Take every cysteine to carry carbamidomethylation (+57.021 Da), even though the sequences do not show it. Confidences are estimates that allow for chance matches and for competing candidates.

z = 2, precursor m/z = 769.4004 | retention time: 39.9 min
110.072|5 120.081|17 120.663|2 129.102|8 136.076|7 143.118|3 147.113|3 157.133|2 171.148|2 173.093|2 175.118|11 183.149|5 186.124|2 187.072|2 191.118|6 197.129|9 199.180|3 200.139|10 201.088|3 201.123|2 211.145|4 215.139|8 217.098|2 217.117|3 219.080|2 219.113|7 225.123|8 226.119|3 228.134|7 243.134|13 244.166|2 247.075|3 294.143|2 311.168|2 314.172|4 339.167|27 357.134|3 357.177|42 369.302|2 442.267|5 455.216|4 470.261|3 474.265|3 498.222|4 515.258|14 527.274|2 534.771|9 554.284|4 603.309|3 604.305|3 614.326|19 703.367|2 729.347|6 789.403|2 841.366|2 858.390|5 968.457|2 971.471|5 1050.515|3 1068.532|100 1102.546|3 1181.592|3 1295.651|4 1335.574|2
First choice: ELNIPLEDVPQDR
ID confidence: confident, 99%
Not ruled out: none
Error: +5.1 ppm; Share of listed intensity explained: 73%; Bonds covered: 9 of 12; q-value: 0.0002; From protein: FAD dependent oxidoreductase (ANACAC_02731, B0MGL3); Protein positions: 451-463; Organism: Anaerostipes caccae; Measured neutral mass: 1536.786 Da; Order taken from the database: E1-L2, P10-D12
Ions assigned:
* 175.118 = y1
* 515.258 = y4
* 614.326 = y5
* 729.347 = y6
* 858.390 = y7
* 971.471 = y8
* 1068.532 = y9
* 534.771 = y9 2+
* 1295.651 = y11
* 243.134 = b2
* 357.177 = b3
* 470.261 = b4
* 498.222 = y4-NH3
* 841.366 = y7-NH3
* 1050.515 = y9-H2O
* 225.123 = b2-H2O
* 339.167 = b3-H2O
* 215.139 = a2
* 442.267 = a4
* 183.149 = int IP-CO
* 197.129 = int VP
* 200.139 = int LN-CO
* 211.145 = int IP
* 226.119 = int PQ
* 228.134 = int LN
* 455.216 = int PLED
* 554.284 = int PLEDV

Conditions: Organisms in this study: Anaerostipes caccae and Pseudoramibacter alactolyticus. The sample was digested using trypsin. Instrument and fragmentation method: Q Exactive, HCD.